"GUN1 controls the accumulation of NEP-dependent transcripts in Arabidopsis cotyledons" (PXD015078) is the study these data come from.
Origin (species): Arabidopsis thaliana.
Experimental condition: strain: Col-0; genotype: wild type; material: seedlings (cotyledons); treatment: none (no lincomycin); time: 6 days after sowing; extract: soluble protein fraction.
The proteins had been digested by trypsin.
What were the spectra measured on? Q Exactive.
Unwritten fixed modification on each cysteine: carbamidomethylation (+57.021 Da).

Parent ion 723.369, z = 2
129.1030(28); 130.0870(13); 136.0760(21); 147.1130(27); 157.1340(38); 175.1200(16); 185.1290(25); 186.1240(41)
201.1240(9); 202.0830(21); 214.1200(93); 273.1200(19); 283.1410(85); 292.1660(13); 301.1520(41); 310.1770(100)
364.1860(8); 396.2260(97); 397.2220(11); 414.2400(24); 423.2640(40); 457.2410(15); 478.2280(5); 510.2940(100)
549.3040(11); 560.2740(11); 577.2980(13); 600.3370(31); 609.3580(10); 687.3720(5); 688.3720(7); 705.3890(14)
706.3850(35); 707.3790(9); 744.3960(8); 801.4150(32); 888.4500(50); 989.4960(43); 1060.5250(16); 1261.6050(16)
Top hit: AISNATSGGSPDQIK
Estimated probability: 99%
Modified residues: none | Molecular formula: C59H100N18O24 | Monoisotopic mass: 1444.7158 Da | Bond coverage: 9 of 14 | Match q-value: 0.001 | Observed mass: 1444.723 Da | Peptide ends: one end was not made by the enzyme | Order taken from the database: A1-I2, S3-N4, P11-I14
Peak identities: y1 = 147.1130 | y5 = 600.3370 | y6 = 687.3720 | y7 = 744.3960 | y8 = 801.4150 | y9 = 888.4500 | y10 = 989.4960 | y11 = 1060.5250 | y13 = 1261.6050 | b2 = 185.1290 | b5 = 457.2410 | y1-H2O = 129.1030 | y1-NH3 = 130.0870 | y7-NH3(2+) = 364.1860 | a2 = 157.1340 | internal SGG = 202.0830 | internal SNA = 273.1200